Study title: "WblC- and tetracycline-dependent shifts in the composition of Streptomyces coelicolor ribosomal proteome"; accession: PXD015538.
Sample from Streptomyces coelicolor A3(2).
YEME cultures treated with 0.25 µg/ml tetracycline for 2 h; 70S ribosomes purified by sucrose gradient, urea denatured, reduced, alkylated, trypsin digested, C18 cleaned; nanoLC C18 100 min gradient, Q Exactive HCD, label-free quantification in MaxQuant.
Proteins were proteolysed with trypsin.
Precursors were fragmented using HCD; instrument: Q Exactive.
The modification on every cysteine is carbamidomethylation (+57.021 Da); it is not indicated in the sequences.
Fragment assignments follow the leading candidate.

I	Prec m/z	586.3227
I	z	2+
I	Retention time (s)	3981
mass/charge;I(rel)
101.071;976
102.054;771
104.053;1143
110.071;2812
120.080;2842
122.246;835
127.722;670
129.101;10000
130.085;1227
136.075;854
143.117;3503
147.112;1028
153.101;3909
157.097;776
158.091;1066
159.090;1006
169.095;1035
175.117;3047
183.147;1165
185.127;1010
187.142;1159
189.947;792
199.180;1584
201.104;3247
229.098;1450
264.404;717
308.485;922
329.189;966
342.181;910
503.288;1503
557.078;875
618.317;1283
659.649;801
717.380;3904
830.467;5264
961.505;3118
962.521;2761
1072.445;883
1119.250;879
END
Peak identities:
imm Q 101.071
imm M 104.053
y1-NH3+ 158.091
y1+ 175.117
a2+ 183.147
b3+ 342.181
y4+ 503.288
y5+ 618.317
y6+ 717.380
y7+ 830.467
y8+ 961.505
Proposed peptides:
1. LPMLVDQLSR - 90%
Elemental formula: C51H90N14O15S
Matched intensity: 32%
Cleavages seen: 6 of 9
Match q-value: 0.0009
Source protein: histidine kinase (cvnA2, O86522)
Protein positions: 449-458
Taxon: Streptomyces coelicolor
Measured neutral mass: 1170.631 Da